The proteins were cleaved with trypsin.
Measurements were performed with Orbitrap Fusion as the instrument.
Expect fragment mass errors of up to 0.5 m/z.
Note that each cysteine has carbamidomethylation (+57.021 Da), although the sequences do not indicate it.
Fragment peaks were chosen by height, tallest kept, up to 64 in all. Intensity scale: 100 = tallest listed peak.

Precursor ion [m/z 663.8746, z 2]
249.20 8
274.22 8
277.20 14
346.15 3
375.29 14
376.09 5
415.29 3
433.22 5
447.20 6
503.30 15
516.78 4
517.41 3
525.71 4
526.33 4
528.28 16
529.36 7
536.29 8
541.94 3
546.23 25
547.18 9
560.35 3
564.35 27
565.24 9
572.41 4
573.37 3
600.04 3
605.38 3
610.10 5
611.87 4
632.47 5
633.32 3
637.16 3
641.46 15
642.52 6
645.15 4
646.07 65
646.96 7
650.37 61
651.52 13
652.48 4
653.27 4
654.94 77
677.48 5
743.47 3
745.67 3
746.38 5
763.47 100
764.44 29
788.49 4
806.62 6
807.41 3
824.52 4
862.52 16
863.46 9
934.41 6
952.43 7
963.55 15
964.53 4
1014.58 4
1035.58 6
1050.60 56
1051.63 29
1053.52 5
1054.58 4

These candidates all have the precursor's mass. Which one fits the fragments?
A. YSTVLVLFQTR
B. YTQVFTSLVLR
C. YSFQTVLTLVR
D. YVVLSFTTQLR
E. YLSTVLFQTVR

Select E (YLSTVLFQTVR). Matched b and y ions per candidate: 3 for A, 1 for B, 3 for C, 1 for D and 15 for E.

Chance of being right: 0.99
Ions assigned: {"763.47": "y6+", "654.94": "precursor-H2O++", "650.37": "y5+", "1050.60": "y9+", "764.44": "y6+ isotope", "1051.63": "y9+ isotope", "564.35": "b5+", "546.23": "b5-H2O+", "862.52": "y7+", "963.55": "y8+", "503.30": "y4+", "277.20": "b2+", "375.29": "y3+", "651.52": "y5+ isotope", "565.24": "b5+ isotope", "547.18": "b5-H2O+ isotope", "863.46": "y7+ isotope", "249.20": "a2+", "274.22": "y2+", "536.29": "a5+", "447.20": "b4-H2O+", "1035.58": "b9-H2O+", "1053.52": "b9+", "677.48": "b6+", "746.38": "y6-NH3+", "376.09": "y3+ isotope", "1054.58": "b9+ isotope", "964.53": "y8+ isotope", "824.52": "b7+", "346.15": "b3-H2O+"}